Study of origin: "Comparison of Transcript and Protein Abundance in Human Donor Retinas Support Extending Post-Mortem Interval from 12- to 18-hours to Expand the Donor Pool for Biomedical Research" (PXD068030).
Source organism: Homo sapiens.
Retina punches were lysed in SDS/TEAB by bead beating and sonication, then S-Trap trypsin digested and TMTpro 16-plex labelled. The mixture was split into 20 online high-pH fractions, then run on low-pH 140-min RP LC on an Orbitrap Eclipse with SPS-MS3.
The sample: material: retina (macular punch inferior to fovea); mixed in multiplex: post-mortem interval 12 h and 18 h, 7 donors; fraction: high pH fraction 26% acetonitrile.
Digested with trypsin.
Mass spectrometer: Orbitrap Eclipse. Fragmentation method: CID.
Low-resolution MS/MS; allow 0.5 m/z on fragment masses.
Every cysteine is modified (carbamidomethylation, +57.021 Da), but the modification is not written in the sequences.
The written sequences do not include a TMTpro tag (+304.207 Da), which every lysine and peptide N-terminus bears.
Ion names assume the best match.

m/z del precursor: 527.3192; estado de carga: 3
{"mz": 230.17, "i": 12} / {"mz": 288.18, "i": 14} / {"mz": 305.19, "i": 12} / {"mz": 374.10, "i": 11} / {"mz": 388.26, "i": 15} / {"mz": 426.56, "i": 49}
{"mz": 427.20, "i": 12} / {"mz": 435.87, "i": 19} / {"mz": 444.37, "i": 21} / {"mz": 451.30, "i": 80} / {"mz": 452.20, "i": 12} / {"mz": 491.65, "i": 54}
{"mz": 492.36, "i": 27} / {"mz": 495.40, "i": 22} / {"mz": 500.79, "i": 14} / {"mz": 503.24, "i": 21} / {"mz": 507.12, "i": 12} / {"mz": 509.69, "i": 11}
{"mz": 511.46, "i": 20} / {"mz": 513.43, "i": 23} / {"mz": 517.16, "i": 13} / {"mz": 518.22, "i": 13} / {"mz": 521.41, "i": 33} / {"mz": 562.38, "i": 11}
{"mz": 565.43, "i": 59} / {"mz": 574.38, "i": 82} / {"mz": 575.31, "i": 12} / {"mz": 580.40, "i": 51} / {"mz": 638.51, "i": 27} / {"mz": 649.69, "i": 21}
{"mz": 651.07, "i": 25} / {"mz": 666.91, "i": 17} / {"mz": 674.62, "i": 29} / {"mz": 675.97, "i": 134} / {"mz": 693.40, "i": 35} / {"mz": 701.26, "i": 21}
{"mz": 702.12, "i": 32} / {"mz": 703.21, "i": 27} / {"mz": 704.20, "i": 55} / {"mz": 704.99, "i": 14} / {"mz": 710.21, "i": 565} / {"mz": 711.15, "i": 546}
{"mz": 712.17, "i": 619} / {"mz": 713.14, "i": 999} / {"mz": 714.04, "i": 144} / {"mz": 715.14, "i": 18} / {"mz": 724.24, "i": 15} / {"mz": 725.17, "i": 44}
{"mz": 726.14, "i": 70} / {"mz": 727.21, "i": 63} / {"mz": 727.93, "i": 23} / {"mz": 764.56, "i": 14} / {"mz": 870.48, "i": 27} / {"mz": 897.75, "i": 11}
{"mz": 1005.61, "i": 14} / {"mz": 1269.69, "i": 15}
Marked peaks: [(451.30, "y1 +K"), (580.40, "y2 +E"), (693.40, "y3 +L"), (426.56, "y5²⁺ +SA"), (1005.61, "y7 +PG"), (503.24, "y7²⁺"), (444.37, "b6²⁺"), (565.43, "b8²⁺ +LE"), (870.48, "b6-NH3"), (521.41, "p-H2O³⁺"), (452.20, "y1 M+1")]
Rank 1: NRPGSALEK (prob. 99%)
Formula: C56[13C]14H120N16[15N]4O20
Calculated mass: 1578.9339 Da
Share of listed intensity explained: 9%
Bond coverage: 5 of 8
Protein match: Cytochrome b-c1 complex subunit 1, mitochondrial (UQCRC1, P31930)
Measured neutral mass: 1578.936 Da
Order not shown by the fragments: N1-R2, P3-G4, S5-A6